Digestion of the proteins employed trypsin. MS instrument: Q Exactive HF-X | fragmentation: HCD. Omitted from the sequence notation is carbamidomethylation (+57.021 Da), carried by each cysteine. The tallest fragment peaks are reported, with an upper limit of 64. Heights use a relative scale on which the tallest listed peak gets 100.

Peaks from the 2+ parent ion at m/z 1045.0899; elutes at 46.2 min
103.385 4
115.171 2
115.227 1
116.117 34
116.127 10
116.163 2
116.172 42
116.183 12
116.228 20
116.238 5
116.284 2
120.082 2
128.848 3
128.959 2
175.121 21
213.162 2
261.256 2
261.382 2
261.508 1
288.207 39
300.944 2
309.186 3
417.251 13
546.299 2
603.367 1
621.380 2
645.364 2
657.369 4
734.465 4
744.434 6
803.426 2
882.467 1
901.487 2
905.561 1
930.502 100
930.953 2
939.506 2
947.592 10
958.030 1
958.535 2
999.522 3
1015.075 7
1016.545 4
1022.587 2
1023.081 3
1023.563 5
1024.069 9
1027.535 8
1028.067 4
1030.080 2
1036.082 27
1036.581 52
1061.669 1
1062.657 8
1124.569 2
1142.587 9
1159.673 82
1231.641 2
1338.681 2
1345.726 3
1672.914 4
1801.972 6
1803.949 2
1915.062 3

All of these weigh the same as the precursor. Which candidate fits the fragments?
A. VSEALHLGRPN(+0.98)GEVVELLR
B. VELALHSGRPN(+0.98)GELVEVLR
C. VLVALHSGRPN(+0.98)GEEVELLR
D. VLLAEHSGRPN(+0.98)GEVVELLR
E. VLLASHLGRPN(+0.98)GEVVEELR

The answer is VLLASHLGRPN(+0.98)GEVVEELR, option E. Looking at matched b and y ions, we get 6 for A, 6 for B, 7 for C, 8 for D and 20 for E.

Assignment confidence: firm, 99%
Assigned peaks: 175.12: y1 | 213.16: b2 | 288.21: y2 | 417.25: y3 | 546.30: y4 | 603.37: b6-H2O | 621.38: b6 | 645.36: y5 | 734.47: b7 | 744.43: y6 | 803.43: y14^2 | 882.47: y16^2 | 901.49: b17^2 | 930.50: y8 | 947.59: b9 | 958.03: b18^2 | 958.54: b18^2 isotope | 1036.08: parent-H2O^2 | 1036.58: parent-NH3^2 | 1124.57: y10-H2O | 1142.59: y10 | 1159.67: b11 | 1338.68: y12-NH3 | 1672.91: b16 | 1801.97: b17 | 1915.06: b18